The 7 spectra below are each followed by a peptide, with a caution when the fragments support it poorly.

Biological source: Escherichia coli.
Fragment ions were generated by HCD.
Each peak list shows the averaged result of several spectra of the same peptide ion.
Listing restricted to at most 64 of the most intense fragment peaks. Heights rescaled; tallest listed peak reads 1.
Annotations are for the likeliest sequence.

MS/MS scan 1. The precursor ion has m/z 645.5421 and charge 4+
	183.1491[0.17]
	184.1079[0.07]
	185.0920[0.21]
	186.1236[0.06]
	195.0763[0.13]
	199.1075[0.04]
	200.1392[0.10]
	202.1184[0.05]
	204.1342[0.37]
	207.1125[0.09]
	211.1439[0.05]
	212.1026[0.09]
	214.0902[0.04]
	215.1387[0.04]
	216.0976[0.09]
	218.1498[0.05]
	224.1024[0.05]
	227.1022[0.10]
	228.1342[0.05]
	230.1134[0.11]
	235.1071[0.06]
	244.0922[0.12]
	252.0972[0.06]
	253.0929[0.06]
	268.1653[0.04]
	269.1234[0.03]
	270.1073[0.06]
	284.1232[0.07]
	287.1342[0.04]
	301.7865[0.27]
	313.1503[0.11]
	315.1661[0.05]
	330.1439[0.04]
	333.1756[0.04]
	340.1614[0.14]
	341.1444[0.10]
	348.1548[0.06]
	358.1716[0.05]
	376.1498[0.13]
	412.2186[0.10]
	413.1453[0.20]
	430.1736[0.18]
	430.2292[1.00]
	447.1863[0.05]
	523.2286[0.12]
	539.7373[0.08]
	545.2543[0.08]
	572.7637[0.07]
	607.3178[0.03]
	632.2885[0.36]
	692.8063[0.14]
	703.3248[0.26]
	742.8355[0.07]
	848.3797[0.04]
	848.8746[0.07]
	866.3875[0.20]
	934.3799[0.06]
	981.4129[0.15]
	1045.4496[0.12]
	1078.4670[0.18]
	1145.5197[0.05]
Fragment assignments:
204.13 → y2 +GK
333.18 → y3 +E
430.23 → y4 +P
545.25 → y5 +D
632.29 → y6 +S
703.32 → y7 +A
866.39 → y8 +Y
981.41 → y9 +D
1078.47 → y10 +P
539.74 → y10++
230.11 → b2 +QT
287.13 → b3 +G
358.17 → b4 +A
186.12 → y2-H2O
315.17 → y3-H2O
412.22 → y4-H2O
212.10 → b2-H2O
269.12 → b3-H2O
270.11 → b3-NH3
340.16 → b4-H2O
341.14 → b4-NH3
607.32 → b7-H2O
692.81 → b13-H2O++
742.84 → b14-NH3++
848.87 → b16-NH3++
202.12 → a2
183.15 → int PL-CO
199.11 → int PE-CO
207.11 → int YA-CO
211.14 → int PL
227.10 → int PE
235.11 → int YA
253.09 → int HD
268.17 → int PLG
284.12 → int PEG
376.15 → int PDY
447.19 → int PDYA
Ranked matches:
#1 QTGAPLGMQHEHDVPDYASDPEGK	99%
Formula: C109H163N31O40S | Bond coverage: 12 of 23 | Protein: Deferrochelatase (efeB, P31545)

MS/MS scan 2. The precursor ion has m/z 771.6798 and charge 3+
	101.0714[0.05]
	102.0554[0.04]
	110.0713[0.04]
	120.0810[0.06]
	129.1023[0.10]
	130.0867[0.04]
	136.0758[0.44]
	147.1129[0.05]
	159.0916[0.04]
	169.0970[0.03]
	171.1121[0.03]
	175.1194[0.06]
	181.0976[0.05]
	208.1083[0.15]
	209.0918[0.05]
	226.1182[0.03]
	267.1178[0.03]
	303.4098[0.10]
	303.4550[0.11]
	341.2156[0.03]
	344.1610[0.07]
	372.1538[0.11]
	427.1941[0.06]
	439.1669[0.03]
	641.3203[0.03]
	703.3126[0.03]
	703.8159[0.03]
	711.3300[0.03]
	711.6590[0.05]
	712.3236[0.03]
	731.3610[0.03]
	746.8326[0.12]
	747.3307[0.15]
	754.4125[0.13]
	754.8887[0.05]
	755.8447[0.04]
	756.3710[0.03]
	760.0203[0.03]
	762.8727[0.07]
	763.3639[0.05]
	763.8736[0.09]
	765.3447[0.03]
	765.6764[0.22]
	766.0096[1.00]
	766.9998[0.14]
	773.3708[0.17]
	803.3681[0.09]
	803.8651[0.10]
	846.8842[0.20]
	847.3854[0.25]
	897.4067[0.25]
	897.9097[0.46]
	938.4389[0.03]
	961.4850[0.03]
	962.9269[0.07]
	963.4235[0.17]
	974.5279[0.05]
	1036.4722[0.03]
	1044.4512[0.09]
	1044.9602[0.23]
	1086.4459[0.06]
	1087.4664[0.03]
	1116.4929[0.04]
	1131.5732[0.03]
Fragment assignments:
439.17 → y3 +PC(cam)Y
1086.45 → y8
703.31 → y10++ +YR
746.83 → y11++ +S
803.37 → y12++ +I
846.88 → y13++ +S
897.41 → y14++ +T
962.93 → y15++ +M
1044.45 → y16++ +Y
226.12 → b2 +QP
208.11 → b2-H2O
209.09 → b2-NH3
372.15 → b3-NH3
101.07 → a1
765.68 → precursor-H2O+++
766.01 → precursor-NH3+++
169.10 → int PA
136.08 → imm(Y)
703.82 → y10++ isotope
747.33 → y11++ isotope
803.87 → y12++ isotope
847.39 → y13++ isotope
897.91 → y14++ isotope
1087.47 → y8 isotope
Ranked matches:
#1 QPYMTSISYRPAC(cam)YRPC(cam)Y	99%
Formula: C102H149N27O29S3 | Bond coverage: 9 of 17

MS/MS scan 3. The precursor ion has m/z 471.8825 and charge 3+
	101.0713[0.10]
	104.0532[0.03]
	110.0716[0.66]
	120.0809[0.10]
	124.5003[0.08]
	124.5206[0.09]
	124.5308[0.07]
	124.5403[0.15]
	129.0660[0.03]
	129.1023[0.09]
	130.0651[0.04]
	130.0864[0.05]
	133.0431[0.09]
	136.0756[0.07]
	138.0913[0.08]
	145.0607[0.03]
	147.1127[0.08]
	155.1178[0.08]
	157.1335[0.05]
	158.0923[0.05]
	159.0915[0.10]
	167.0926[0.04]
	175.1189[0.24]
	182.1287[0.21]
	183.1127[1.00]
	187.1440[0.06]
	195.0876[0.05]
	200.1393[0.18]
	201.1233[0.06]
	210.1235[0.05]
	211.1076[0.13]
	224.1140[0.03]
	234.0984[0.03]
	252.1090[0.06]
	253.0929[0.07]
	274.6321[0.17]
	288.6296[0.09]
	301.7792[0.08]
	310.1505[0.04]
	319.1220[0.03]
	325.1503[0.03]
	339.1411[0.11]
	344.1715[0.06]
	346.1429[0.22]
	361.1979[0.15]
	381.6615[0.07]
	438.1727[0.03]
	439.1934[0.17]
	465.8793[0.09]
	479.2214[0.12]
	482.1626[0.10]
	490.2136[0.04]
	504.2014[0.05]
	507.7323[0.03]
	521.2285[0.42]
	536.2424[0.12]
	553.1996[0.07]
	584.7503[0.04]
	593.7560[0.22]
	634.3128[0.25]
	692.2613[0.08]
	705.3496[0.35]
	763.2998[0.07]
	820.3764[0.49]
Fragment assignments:
175.12 → y1 +R
361.20 → y2 +W
521.23 → y3 +C(cam)
634.31 → y4 +L
705.35 → y5 +A
820.38 → y6 +D
479.22 → y7++ +H
507.73 → y8++ +G
536.24 → y9++ +G
593.76 → y10++ +D
158.09 → y1-NH3
344.17 → y2-NH3
504.20 → y3-NH3
584.75 → y10-H2O++
210.12 → b2-H2O
211.11 → b2-NH3
325.15 → b3-H2O
439.19 → b5-H2O
288.63 → b6-H2O++
692.26 → b7-NH3
346.14 → b7-H2O++
763.30 → b8-NH3
381.66 → b8-H2O++
101.07 → a1
200.14 → a2
465.88 → precursor-H2O+++
167.09 → int GH-CO
195.09 → int GH
252.11 → int GGH
253.09 → int HD
110.07 → imm(H)
133.04 → imm(C(cam))
159.09 → imm(W)
Ranked matches:
#1 QVDGGHDALC(cam)WR	99%
Formula: C59H88N20O19S | Bond coverage: 10 of 11 | Protein: Iron(III) enterobactin esterase (fes, P13039)

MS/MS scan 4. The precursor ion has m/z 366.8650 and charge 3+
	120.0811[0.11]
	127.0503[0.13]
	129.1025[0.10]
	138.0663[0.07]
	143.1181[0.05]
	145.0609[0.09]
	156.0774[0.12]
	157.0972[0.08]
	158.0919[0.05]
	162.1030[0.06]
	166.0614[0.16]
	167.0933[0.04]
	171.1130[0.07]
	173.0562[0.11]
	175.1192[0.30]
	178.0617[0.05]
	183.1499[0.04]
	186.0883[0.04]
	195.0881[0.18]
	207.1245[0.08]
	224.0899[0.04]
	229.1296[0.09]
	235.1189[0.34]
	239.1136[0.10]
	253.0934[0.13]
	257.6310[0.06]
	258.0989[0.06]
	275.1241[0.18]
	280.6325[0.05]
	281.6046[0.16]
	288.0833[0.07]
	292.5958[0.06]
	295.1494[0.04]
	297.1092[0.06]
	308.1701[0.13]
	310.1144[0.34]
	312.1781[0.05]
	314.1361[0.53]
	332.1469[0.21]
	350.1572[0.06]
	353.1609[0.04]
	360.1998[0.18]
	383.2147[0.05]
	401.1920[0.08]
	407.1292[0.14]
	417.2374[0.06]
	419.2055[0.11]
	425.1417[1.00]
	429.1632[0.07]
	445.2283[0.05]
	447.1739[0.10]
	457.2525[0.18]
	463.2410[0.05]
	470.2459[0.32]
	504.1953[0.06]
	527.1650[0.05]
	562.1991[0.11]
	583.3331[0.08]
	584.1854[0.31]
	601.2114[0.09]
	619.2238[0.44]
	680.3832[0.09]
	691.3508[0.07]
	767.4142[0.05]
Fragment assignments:
175.12 → y1 +R
312.18 → y2 +H
383.21 → y3 +A
470.25 → y4 +S
583.33 → y5 +L
680.38 → y6 +P
767.41 → y7 +S
235.12 → b2 +PH
419.21 → b4 +PS
158.09 → y1-NH3
295.15 → y2-NH3
401.19 → b4-H2O
207.12 → a2
Ranked matches:
#1 PHPSPLSAHR	99%
Formula: C48H75N17O13 | Bond coverage: 8 of 9 | Protein: Uracil-DNA glycosylase (ung, P12295)

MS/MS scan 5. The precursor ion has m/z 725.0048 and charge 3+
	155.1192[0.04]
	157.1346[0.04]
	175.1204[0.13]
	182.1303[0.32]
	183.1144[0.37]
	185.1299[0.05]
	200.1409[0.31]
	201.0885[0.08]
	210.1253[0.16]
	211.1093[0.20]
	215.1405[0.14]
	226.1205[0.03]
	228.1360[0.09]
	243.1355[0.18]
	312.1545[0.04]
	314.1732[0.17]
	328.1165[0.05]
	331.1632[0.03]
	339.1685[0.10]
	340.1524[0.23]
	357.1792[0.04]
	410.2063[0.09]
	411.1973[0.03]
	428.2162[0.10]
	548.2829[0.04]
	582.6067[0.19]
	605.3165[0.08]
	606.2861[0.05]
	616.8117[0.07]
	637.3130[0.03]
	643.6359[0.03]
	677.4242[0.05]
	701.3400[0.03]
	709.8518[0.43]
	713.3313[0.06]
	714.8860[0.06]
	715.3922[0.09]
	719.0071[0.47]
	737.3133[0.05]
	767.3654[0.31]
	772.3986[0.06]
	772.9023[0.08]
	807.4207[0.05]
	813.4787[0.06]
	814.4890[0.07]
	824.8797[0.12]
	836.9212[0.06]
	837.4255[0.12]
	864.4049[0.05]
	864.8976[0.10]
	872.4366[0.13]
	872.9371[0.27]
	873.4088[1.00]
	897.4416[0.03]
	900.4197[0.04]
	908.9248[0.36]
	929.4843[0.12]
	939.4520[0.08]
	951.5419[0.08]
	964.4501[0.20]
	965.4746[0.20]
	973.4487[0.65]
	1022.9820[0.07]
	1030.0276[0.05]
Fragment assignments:
175.12 → y1 +R
939.45 → y7
548.28 → y8++ +R
616.81 → y9++ +H
709.85 → y10++ +W
767.37 → y11++ +D
824.88 → y12++ +D
873.41 → y13++ +P
908.92 → y14++ +A
606.29 → y14+++
973.45 → y15++ +E
1022.98 → y16++ +V
228.14 → b2 +QV
357.18 → b3 +E
428.22 → b4 +A
701.34 → y10-NH3++
864.40 → y13-H2O++
864.90 → y13-NH3++
900.42 → y14-NH3++
964.45 → y15-H2O++
210.13 → b2-H2O
211.11 → b2-NH3
339.17 → b3-H2O
340.15 → b3-NH3
410.21 → b4-H2O
737.31 → b7-H2O
200.14 → a2
719.01 → precursor-H2O+++
201.09 → int EA
328.12 → int PDD
Ranked matches:
#1 QVEAPDDWHRGNYPWFR	99%
Formula: C100H133N29O27 | Bond coverage: 11 of 16

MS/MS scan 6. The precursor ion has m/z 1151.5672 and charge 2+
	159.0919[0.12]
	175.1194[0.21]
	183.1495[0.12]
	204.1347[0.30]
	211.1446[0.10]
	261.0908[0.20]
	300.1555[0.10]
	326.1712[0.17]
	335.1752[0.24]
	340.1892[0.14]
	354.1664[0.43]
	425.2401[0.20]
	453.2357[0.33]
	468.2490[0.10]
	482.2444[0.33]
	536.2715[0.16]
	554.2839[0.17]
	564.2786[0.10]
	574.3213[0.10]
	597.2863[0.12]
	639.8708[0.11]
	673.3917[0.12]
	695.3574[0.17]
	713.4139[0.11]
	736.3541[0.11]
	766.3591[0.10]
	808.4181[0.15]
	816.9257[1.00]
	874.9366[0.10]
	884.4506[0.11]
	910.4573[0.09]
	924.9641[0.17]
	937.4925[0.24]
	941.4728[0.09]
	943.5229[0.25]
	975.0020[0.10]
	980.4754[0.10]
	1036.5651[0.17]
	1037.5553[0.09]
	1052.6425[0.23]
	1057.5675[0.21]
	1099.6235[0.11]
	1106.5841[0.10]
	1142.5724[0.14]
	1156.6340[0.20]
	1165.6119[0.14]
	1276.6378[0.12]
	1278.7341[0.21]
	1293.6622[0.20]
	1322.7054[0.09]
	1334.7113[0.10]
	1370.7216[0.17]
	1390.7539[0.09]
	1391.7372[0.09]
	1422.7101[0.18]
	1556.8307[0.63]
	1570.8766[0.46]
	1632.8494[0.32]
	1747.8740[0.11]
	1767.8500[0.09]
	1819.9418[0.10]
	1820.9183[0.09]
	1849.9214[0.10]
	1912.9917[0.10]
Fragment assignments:
204.13 → y2 +GK
335.18 → y3 +M
482.24 → y4 +F
695.36 → y6 +NV
1037.56 → y9 +VN(deam)K
874.94 → y15++
1849.92 → y16 +T
975.00 → y17++ +V
354.17 → b3 +Q(pyro)EI
453.24 → b4 +V
554.28 → b5 +T
766.36 → b7 +DP
1820.92 → b16
564.28 → y5-NH3
1276.64 → y11-H2O
808.42 → y14-H2O++
536.27 → b5-H2O
326.17 → a3
425.24 → a4
1142.57 → precursor-H2O++
340.19 → int PLE
468.25 → int PLEQ
597.29 → int PLEQE
Ranked matches:
#1 Q(pyro)EIVTDPLEQEVN(deam)KNVFMGK	75%
#2 Q(pyro)EIVTDPLEQ(deam)EVNKNVFMGK	10%
Protein: NADH-quinone oxidoreductase subunit B (nuoB, P0AFC7)

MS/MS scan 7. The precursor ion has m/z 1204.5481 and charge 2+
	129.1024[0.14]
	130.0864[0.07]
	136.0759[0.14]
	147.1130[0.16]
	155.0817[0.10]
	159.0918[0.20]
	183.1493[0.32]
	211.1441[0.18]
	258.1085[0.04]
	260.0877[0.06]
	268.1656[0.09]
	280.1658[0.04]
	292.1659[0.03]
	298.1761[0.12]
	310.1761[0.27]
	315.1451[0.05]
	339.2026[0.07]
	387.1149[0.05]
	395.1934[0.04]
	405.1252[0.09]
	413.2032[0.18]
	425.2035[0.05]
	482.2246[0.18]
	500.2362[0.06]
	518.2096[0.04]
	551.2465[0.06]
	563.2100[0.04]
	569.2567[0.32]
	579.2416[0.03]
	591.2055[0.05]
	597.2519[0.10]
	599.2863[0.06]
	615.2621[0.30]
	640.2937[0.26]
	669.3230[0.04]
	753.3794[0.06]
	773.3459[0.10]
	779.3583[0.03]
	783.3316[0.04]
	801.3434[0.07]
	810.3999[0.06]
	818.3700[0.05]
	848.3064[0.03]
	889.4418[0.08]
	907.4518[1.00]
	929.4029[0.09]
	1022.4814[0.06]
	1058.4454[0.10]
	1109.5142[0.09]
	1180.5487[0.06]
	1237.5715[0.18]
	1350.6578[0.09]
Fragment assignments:
147.11 → y1 +K
310.18 → y2 +Y
425.20 → y3 +D
482.22 → y4 +G
569.26 → y5 +S
640.29 → y6 +A
753.38 → y7 +L
810.40 → y8 +G
907.45 → y9 +P
1022.48 → y10 +D
1109.51 → y11 +S
1180.55 → y12 +A
1237.57 → y13 +G
1350.66 → y14 +L
211.14 → b2 +PL
298.18 → b3 +S
413.20 → b4 +D
500.24 → b5 +S
615.26 → b6 +D
801.34 → b7 +W
929.40 → b8 +Q
1058.45 → b9 +E
129.10 → y1-H2O
130.09 → y1-NH3
292.17 → y2-H2O
551.25 → y5-H2O
889.44 → y9-H2O
280.17 → b3-H2O
395.19 → b4-H2O
597.25 → b6-H2O
783.33 → b7-H2O
183.15 → a2
773.35 → a7
155.08 → int PG
258.11 → int QE
260.09 → int SGD
268.17 → int PGL
315.15 → int WQ
339.20 → int PGLA
405.13 → int SDSD
136.08 → imm(Y)
159.09 → imm(W)
Ranked matches:
#1 PLSDSDWQELGASDPGLASGDYK	99%
Formula: C104H154N26O40 | Bond coverage: 21 of 22 | Protein: Outer membrane protein assembly factor BamC (bamC, P0A903)